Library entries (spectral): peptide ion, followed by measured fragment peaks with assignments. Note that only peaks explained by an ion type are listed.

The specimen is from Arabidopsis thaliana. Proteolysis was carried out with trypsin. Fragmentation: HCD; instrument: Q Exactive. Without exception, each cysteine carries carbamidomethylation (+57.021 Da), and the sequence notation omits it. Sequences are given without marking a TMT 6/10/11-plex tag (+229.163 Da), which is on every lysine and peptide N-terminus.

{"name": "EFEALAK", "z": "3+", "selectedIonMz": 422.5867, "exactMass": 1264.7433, "mzs": [120.080, 157.133, 185.128, 230.169, 331.218, 359.211, 376.274, 447.311, 478.282, 506.279, 560.395, 607.325, 631.431, 635.320, 678.361, 688.342, 706.357, 819.442], "intensities": [6, 11, 4, 22, 4, 28, 57, 100, 8, 32, 11, 17, 3, 90, 12, 2, 43, 2], "label": ["immonium F", "internal AL-CO", "internal AL", "whole tag", "a1", "b1", "y1", "y2", "a2", "b2", "y3", "a3", "y4", "b3", "a4", "b4-H2O", "b4", "b5"]}
ID confidence: 99%

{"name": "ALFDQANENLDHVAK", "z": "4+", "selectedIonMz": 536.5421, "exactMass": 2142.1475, "mzs": [110.071, 120.080, 186.086, 230.169, 244.092, 253.092, 263.101, 273.211, 301.206, 342.221, 358.135, 376.275, 386.294, 399.734, 414.290, 447.311, 513.303, 546.380, 561.358, 626.325, 634.841, 670.355, 676.384, 683.436, 798.465, 804.439], "intensities": [48, 100, 4, 49, 18, 7, 12, 6, 31, 9, 8, 64, 13, 6, 86, 75, 10, 36, 54, 6, 13, 7, 47, 16, 18, 14], "label": ["immonium H", "immonium F", "internal AN", "whole tag", "internal DQ", "internal DH", "internal FD", "a1", "b1", "y4(2+)", "internal NEN", "y1", "a2", "y5(2+)", "b2", "y2", "y7(2+)", "y3", "b3", "y9-NH3(2+)", "y9(2+)", "y10(2+)", "b4", "y4", "y5", "b5"]}
ID confidence: 99%

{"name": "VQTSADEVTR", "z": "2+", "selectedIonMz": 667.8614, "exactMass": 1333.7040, "mzs": [112.087, 158.093, 175.120, 230.171, 259.140, 276.167, 301.245, 316.115, 329.239, 375.236, 457.299, 504.279, 645.376, 777.374, 831.444, 960.488], "intensities": [9, 15, 77, 100, 18, 7, 38, 5, 39, 11, 17, 41, 11, 6, 21, 10], "label": ["immonium R-NH3", "y1-NH3", "y1", "whole tag", "y2-NH3", "y2", "a1", "internal ADE", "b1", "y3", "b2", "y4", "b4", "y7", "b6", "b7"]}
ID confidence: 90%

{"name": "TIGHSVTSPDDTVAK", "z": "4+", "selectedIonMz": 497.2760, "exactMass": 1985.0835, "mzs": [110.071, 230.169, 319.695, 328.113, 354.204, 363.211, 376.273, 403.738, 447.311, 454.268, 454.763, 463.266, 501.319, 506.785, 546.376, 638.371, 725.400, 734.392, 824.464], "intensities": [94, 72, 30, 20, 23, 31, 45, 8, 100, 17, 13, 17, 15, 15, 13, 17, 11, 18, 10], "label": ["immonium H", "whole tag", "b4(2+)", "internal PDD", "b5-H2O(2+)", "b5(2+)", "y1", "b6-H2O(2+)", "y2", "b7-H2O(2+)", "b7-H2O(2+) isotope", "b7(2+)", "b3", "b8(2+)", "y3", "b4", "b5", "y12-H2O(2+)", "b6"]}
ID confidence: 99%

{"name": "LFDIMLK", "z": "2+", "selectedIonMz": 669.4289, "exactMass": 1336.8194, "mzs": [120.083, 217.139, 230.174, 245.136, 263.107, 315.264, 343.260, 376.193, 376.281, 462.339, 489.367, 490.335, 507.234, 605.360, 620.411, 690.453, 718.446, 733.496, 821.488, 848.525, 849.492, 934.572, 962.576, 995.596], "intensities": [6, 2, 100, 2, 2, 27, 37, 5, 43, 4, 28, 10, 2, 84, 24, 3, 28, 35, 3, 14, 32, 3, 10, 23], "label": ["immonium F", "internal IM-CO", "whole tag", "internal IM", "internal FD", "a1", "b1", "internal FDI", "y1", "a2", "y2", "b2", "internal FDIM", "b3", "y3", "a4", "b4", "y4", "a5", "y5", "b5", "a6", "b6", "y6"]}
ID confidence: 99%

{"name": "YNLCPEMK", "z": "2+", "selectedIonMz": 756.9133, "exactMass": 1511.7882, "mzs": [136.078, 230.174, 365.244, 376.282, 393.239, 479.289, 507.279, 592.374, 620.371, 733.422, 752.407, 780.399, 893.457], "intensities": [4, 100, 13, 22, 20, 5, 20, 11, 16, 28, 9, 12, 4], "label": ["immonium Y", "whole tag", "a1", "y1", "b1", "a2", "b2", "a3", "b3", "y4", "a4", "b4", "y5"]}
ID confidence: 99%